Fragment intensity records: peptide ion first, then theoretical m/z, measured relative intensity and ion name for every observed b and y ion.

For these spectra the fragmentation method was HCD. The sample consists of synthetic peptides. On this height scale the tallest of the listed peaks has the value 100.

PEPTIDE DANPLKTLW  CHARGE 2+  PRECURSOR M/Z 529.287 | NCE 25
187.071;30.0 b2
205.097;50.0 y1
301.114;23.0 b3
318.181;5.0 y2
379.234;25.0 y6++
398.167;4.0 b4
419.229;10.0 y3
427.243;4.0 b8++
436.255;34.0 y7++
511.251;4.0 b5
547.324;9.0 y4
639.346;2.0 b6
660.408;8.0 y5
740.394;11.0 b7
757.461;100.0 y6
853.478;31.0 b8
871.504;10.0 y7

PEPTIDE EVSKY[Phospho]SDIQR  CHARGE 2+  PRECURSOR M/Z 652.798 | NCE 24
175.119;9.0 y1
229.118;5.0 b2
303.178;7.0 y2
316.150;2.0 b3
416.262;24.0 y3
444.245;2.0 b4
495.226;19.0 y7++
531.289;3.0 y4
538.742;100.0 y8++
588.276;15.0 y9++
618.321;13.0 y5
687.275;4.0 b5
774.307;2.0 b6
861.350;23.0 y6
889.334;9.0 b7
989.445;5.0 y7
1002.418;2.0 b8
1076.477;15.0 y8
1130.477;2.0 b9

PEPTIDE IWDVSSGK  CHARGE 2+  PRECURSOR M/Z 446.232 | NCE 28
147.113;6.0 y1
204.134;7.0 y2
291.166;9.0 y3
300.171;17.0 b2
378.198;17.0 y4
389.690;3.0 y7++
415.198;6.0 b3
477.267;25.0 y5
592.294;100.0 y6
778.373;83.0 y7

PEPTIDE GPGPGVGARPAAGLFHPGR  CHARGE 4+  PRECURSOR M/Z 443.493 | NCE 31
155.081;57.0 b2
165.100;6.0 y3++
175.119;14.0 y1
212.103;27.0 b3
232.140;5.0 y2
233.630;16.0 y4++
307.164;6.0 y5++
309.156;2.0 b4
329.193;99.0 y3
363.706;2.0 y6++
366.177;2.0 b5
392.217;3.0 y7++
427.735;2.0 y8++
436.242;12.0 y13+++
466.252;28.0 y4
469.265;4.0 y14+++
488.272;20.0 y15+++
494.770;3.0 b12++
511.780;5.0 y10++
520.623;38.0 y16+++
523.281;1.0 b13++
539.630;20.0 y17+++
579.823;2.0 b14++
589.831;1.0 y11++
613.320;19.0 y5
653.357;2.0 b15++
653.860;100.0 y13++
703.394;22.0 y14++
726.405;2.0 y6
731.905;95.0 y15++
783.426;4.0 y7
854.463;2.0 y8
1022.553;5.0 y10
1158.638;2.0 b14

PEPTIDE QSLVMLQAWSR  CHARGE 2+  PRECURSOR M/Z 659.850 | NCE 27
175.119;5.0 y1
216.098;20.0 b2
262.151;11.0 y2
329.182;26.0 b3
380.709;2.0 y6++
428.250;12.0 b4
446.229;3.0 y7++
448.230;14.0 y3
495.763;3.0 y8++
519.267;28.0 y4
552.305;1.0 y9++
559.291;3.0 b5
647.326;50.0 y5
672.375;2.0 b6
760.410;57.0 y6
891.451;100.0 y7
990.519;46.0 y8
1103.603;22.0 y9
1190.635;7.0 y10

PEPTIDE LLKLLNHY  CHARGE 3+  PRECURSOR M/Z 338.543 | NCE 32
182.081;17.0 y1
227.175;14.0 b2
319.140;100.0 y2
355.270;13.0 b3
394.227;18.0 y6++
433.183;38.0 y3
468.354;5.0 b4
546.267;40.0 y4
659.351;55.0 y5
787.446;15.0 y6

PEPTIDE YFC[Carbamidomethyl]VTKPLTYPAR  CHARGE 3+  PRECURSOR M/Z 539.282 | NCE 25
172.108;1.0 y3++
175.119;1.0 y1
311.139;15.0 b2
343.209;8.0 y3
409.232;6.0 y7++
471.170;7.0 b3
473.279;5.0 y8++
506.272;4.0 y4
523.803;9.0 y9++
573.338;18.0 y10++
607.320;6.0 y5
653.353;100.0 y11++
720.404;2.0 y6
726.887;15.0 y12++
817.457;16.0 y7
1046.599;2.0 y9

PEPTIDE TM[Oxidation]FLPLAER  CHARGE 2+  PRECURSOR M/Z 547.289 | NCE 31
175.119;7.0 y1
249.090;44.0 b2
293.171;3.0 y5++
304.162;1.0 y2
375.199;3.0 y3
396.159;36.0 b3
488.283;2.0 y4
496.765;2.0 y8++
509.243;3.0 b4
585.336;100.0 y5
698.420;24.0 y6
845.488;82.0 y7

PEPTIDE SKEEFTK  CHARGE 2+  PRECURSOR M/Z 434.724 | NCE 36
147.113;80.0 y1
216.134;36.0 b2
248.160;100.0 y2
327.161;15.0 y5++
345.177;15.0 b3
391.208;8.0 y6++
395.229;56.0 y3
474.219;7.0 b4
524.271;28.0 y4
621.288;3.0 b5
653.314;92.0 y5
722.336;2.0 b6
781.409;5.0 y6